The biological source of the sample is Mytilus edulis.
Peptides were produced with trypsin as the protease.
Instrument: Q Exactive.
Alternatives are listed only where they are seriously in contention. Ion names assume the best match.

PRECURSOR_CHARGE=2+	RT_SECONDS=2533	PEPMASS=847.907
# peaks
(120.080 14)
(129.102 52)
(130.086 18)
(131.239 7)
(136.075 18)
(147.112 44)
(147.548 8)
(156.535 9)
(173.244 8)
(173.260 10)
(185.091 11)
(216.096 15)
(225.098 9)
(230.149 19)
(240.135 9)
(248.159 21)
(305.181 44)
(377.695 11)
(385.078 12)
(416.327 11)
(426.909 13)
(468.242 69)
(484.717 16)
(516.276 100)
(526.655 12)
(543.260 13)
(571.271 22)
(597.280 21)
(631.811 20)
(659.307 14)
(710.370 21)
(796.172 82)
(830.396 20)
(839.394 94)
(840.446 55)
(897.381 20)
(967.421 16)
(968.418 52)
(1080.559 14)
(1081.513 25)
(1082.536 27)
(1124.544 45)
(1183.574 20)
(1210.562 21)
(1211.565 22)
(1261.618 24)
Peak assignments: y1 (147.112), y2 (248.159), y3 (305.181), y4 (468.242), y5 (597.280), y6 (710.370), y10 (1124.544), y11 (1261.618), b5 (571.271), y1-H2O (129.102), y1-NH3 (130.086), y2-H2O (230.149), b8-NH3 (897.381), b9-H2O (967.421), b9-NH3 (968.418), b9-NH3^2 (484.717), b10-NH3 (1081.513), b11-NH3 (1210.562), p-NH3^2 (839.394), int SQ (216.096), int HS (225.098), imm(F) (120.080), imm(Y) (136.075), b11-NH3 iso1 (1211.565)
Likeliest peptide: QGTFHSQQAIEYGTK, confident
Modifications: none | Molecular formula: C74H111N21O25 | Monoisotopic mass: 1693.8060 Da | Share of listed intensity explained: 60% | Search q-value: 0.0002 | Organism: Mytilus edulis | Measured neutral mass: 1693.799 Da